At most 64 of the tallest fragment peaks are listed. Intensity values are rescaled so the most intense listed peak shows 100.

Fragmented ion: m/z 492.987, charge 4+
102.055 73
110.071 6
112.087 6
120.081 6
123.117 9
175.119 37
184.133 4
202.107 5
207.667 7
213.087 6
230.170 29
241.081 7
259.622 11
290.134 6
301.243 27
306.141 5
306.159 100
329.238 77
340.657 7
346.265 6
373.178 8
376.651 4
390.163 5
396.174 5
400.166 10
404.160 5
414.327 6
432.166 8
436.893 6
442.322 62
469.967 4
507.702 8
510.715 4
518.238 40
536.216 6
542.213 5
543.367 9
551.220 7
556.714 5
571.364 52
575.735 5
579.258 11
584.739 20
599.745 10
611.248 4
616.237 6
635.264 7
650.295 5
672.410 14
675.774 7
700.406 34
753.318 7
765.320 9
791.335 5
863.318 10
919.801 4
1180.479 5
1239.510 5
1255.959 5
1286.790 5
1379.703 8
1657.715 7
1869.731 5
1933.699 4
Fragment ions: immonium E = 102.06, immonium R-NH3 = 112.09, immonium F = 120.08, y1 = 175.12, int PD = 213.09, whole tag = 230.17, y4++ = 259.62, a1 = 301.24, y2 = 306.16, b1 = 329.24, y3-NH3 = 404.16, a2 = 414.33, b2 = 442.32, y8++ = 507.70, y4 = 518.24, y9-H2O++ = 542.21, a3 = 543.37, y9++ = 551.22, b3 = 571.36, y10++ = 599.75, y11++ = 635.26, a4 = 672.41, b4 = 700.41, y10-H2O = 1180.48
Assignment: [TMT6plex]-VIEEAPSPFVDPDMR with a calcium ion in place of two protons (+37.947 Da); the site is not settled, probable, 90%
Protein match: Propionyl-CoA carboxylase alpha chain, mitochondrial (NEMVEDRAFT_v1g171935, A7SLP5)

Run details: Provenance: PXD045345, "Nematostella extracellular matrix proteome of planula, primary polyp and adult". Material from Nematostella vectensis was analysed. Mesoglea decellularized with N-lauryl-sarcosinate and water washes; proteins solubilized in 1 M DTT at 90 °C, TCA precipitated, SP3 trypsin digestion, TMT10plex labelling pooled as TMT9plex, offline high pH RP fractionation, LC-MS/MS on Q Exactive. Experimental condition: material: decellularized mesoglea (extracellular matrix). Protease for the digest: trypsin. These spectra were measured on Q Exactive.